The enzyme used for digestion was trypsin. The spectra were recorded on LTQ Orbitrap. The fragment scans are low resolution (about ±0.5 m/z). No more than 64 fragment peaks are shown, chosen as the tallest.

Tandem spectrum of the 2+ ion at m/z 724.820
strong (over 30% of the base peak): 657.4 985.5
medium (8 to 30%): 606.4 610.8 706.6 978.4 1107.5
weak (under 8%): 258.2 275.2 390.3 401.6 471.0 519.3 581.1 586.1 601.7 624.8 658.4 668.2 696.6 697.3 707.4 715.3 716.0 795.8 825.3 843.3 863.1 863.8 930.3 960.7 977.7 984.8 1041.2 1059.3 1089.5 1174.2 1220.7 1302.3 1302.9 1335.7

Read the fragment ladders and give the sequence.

Neutral precursor mass: 1447.625 Da, from m/z 724.820 at charge 2+.

The y series is read from the C-terminus and starts from water plus a proton (19.018):
y? 390.3: +371.3 = a gap of unknown composition
y? 519.3: +129.0 = E
y? 606.4: +87.1 = S
y? 978.4: +372.0 = tentatively W + W
y? 1107.5: +129.1 = E
y? 1220.7: +113.2 = L/I
Remaining mass between the last y ion and MH+: 227.9 = a gap, perhaps D + L/I, or E + V, or M + P, or N + N

Beginning at a proton (1.007), read the b ions from the N-terminus:
b? 471.0: +470.0 = a gap of unknown composition
b? 586.1: +115.1 = D
b? 715.3: +129.2 = E
b? 843.3: +128.0 = K/Q
b? 1059.3: +216.0 = a gap, perhaps D + T, or E + S
b? 1174.2: +114.9 = D
Step from the final b ion to the whole peptide (MH+ - H2O): 256.4 = tentatively K/Q + K/Q

What the steps support is [227.9]LEDE(K/Q)SED[256.4]; they leave the rest open. Each L may be isoleucine.

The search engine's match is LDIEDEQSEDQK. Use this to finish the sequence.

Gap 227.9 -> LD (228.111)
Gap 256.4 -> QK (256.154)
The peptide's calculated mass is 1447.631 Da.

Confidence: confident, 99%
Ion assignments: 390.3 = y3 | 471.0 = b4 | 519.3 = y4 | 586.1 = b5 | 606.4 = y5 | 610.8 = y10++ | 697.3 = b6-H2O | 715.3 = b6 | 843.3 = b7 | 978.4 = y8 | 1059.3 = b9 | 1107.5 = y9 | 1174.2 = b10 | 1220.7 = y10